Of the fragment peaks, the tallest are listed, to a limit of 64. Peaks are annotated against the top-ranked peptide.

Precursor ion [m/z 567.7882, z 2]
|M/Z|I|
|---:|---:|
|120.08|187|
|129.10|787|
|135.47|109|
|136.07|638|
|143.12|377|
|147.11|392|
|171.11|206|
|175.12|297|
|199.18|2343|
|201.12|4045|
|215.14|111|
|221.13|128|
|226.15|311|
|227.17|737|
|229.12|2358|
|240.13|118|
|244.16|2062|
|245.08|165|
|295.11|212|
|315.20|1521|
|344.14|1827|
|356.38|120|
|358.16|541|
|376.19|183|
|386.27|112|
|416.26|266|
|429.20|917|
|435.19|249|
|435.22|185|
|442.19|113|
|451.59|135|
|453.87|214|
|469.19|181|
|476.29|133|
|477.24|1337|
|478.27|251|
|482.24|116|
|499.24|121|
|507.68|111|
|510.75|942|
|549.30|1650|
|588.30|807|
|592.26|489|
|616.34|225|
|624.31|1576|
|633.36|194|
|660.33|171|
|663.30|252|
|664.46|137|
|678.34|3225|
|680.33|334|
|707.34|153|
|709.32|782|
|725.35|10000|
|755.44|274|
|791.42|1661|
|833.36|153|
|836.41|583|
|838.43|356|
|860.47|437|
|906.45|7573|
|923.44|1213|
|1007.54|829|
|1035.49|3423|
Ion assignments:
| m/z | ion |
|---|---|
| 147.11 | y1 +K |
| 244.16 | y2 +P |
| 315.20 | y3 +A |
| 478.27 | y4 +Y |
| 549.30 | y5 +A |
| 678.34 | y6 +E |
| 791.42 | y7 +I |
| 906.45 | y8 +D |
| 1035.49 | y9 +E |
| 229.12 | b2 +VE |
| 344.14 | b3 +D |
| 129.10 | y1-18 |
| 226.15 | y2-18 |
| 660.33 | y6-18 |
| 201.12 | a2 |
| 245.08 | internal ED |
| 358.16 | internal EDI |
| 429.20 | internal DIEA |
| 435.19 | internal EAYA |
| 136.07 | imm(Y) |
Top candidate: VEDIEAYAPK (firm)
Modifications: none | Precursor error: +1.2 ppm | Cleavages seen: 9 of 9 | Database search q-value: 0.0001 | Precursor neutral mass: 1133.562 Da | Order taken from the database: none

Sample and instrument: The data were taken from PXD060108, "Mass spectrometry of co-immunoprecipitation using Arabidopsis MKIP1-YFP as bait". In terms of species, the sample is from Arabidopsis thaliana. The sample: strain: Col-0; extract: anti-YFP co-immunoprecipitate. The peptides result from digestion with trypsin. Acquisition instrument: Q Exactive. Fragment m/z values are singly charged equivalents where a charge could be assigned, and as recorded otherwise.